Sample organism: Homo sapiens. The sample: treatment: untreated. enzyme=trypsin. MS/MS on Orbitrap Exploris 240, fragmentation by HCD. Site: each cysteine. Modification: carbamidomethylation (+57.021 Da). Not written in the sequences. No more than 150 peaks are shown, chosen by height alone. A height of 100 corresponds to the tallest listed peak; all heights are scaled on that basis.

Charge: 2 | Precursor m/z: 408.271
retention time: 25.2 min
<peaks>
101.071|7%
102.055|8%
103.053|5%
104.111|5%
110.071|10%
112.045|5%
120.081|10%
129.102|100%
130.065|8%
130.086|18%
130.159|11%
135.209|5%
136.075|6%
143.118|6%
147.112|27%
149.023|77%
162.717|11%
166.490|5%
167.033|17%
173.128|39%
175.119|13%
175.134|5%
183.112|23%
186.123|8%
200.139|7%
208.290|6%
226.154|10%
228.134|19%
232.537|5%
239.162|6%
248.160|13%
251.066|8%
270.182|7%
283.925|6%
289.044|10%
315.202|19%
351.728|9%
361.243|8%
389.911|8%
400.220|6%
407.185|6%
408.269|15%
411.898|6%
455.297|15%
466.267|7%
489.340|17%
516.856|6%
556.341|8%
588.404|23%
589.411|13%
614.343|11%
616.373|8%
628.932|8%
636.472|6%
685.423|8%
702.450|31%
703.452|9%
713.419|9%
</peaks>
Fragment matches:
147.112	y1 +K
248.160	y2 +T
361.243	y3 +L
489.340	y4 +K
588.404	y5 +V
702.450	y6 +N
351.728	y6++
228.134	b2 +LN
455.297	b4 +VK
129.102	y1-H2O
130.086	y1-NH3
685.423	y6-NH3
200.139	a2
408.269	prec++
589.411	y5 13C
703.452	y6 13C
Plausible peptides:
  LNVKLTK (0.99)
Mods: none | Molecular formula: C37H70N10O10 | Intensity explained: 42% | Cleavages seen: 6 of 6 | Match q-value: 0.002 | Organism: Homo sapiens | Measured neutral mass: 814.527 Da